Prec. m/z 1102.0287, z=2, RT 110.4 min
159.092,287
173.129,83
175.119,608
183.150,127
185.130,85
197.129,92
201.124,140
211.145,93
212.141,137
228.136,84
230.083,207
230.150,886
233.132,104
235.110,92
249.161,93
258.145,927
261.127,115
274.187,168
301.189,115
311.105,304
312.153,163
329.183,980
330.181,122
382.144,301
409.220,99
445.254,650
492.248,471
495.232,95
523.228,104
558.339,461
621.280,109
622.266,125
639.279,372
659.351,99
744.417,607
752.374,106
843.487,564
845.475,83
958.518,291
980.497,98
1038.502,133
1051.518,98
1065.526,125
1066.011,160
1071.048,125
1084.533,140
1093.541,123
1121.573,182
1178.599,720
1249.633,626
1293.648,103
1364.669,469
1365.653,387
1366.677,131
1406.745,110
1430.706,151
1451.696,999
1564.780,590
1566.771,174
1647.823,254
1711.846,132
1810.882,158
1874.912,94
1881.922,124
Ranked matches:
* (cam)-SLAYM(ox)LSDAGYDVWLGNVR (70%)
Precursor neutral mass: 2202.043 Da
Annotated peaks:
m/z 159.092: Imm-W
m/z 173.129: internal LS-CO
m/z 175.119: y1
m/z 185.130: internal LA
m/z 201.124: internal LS
m/z 230.150: a2
m/z 233.132: internal M(ox)L-CO
m/z 235.110: internal AY
m/z 258.145: b2
m/z 261.127: internal M(ox)L
m/z 274.187: y2
m/z 301.189: a3
m/z 311.105: internal YM(ox)
m/z 329.183: b3
m/z 382.144: internal AYM(ox)
m/z 445.254: y4
m/z 492.248: b4
m/z 495.232: internal LAYM(ox)
m/z 558.339: y5
m/z 621.280: b5-H2O
m/z 639.279: b5
m/z 744.417: y6
m/z 752.374: b6
m/z 843.487: y7
m/z 958.518: y8
m/z 1121.573: y9
m/z 1178.599: y10
m/z 1249.633: y11
m/z 1364.669: y12
m/z 1451.696: y13
m/z 1564.780: y14
m/z 1647.823: y15-CH4SO
m/z 1810.882: y16-CH4SO
m/z 1881.922: y17-CH4SO

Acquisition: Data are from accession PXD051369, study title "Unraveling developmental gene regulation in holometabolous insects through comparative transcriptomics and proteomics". The sample was prepared from Bombyx mori. Sample details: material: whole animal; time: egg, freshly laid (white); stage: egg. The digest was prepared with trypsin. Instrument used: Orbitrap Exploris 480. Fragmentation used: HCD.